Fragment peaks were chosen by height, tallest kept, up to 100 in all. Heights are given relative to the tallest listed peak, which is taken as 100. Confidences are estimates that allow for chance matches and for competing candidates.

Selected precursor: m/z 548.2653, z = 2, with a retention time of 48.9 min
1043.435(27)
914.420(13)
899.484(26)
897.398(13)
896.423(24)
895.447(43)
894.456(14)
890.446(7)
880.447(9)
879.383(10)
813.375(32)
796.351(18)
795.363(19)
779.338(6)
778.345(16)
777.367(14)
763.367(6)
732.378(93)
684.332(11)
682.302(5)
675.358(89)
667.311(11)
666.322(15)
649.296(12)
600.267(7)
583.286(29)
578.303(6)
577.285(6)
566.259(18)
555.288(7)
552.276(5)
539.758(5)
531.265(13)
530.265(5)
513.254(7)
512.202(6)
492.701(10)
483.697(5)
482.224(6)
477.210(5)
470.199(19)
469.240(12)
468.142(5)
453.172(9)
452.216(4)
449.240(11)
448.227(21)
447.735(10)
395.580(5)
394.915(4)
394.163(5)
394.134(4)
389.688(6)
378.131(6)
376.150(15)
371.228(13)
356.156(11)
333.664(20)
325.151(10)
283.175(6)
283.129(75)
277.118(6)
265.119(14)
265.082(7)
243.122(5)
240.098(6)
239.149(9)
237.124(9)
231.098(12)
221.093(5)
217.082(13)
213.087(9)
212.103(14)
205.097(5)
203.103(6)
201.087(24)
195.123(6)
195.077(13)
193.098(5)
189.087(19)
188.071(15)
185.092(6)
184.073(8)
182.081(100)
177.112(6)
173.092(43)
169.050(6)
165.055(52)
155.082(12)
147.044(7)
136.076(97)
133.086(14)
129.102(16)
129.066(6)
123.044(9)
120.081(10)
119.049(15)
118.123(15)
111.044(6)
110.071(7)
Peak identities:
237.12  y2
578.30  y5
675.36  y6
732.38  y7
895.45  y8
448.23  y8++
201.09  b2
173.09  a2
539.76  p-NH3++
120.08  imm. F
136.08  imm. Y
Putative peptide: AEYGPQGRAF
ID confidence: 0.99
Chemical formula: C49H70N14O15
Calculated mass: 1094.5145 Da
Precursor mass error: +1.4 ppm
Explained intensity: 28%
Source protein: Calcium-activated chloride channel regulator 1 (CLCA1, A8K7I4)
Organism: Homo sapiens
Probable second peptide in the scan: NPSGNLTETY, 2+, precursor 548.25. Ions: y1 182.08, b2 212.10, y2 283.13, b4 356.16, b5 470.20, b6 583.29, b7 684.33, b8 813.38, b9 914.42

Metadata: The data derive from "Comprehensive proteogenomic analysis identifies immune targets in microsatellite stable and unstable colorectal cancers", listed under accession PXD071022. Sampled organism(s): Homo sapiens. Conditions of this sample: material: primary tumor tissue (sigmoid colon); clinical group: colon adenocarcinoma; extract: HLA class I peptides (W6/32 immunoprecipitation). The spectra come from peptides that were not subjected to protease digestion. Spectra were acquired on Orbitrap Ascend.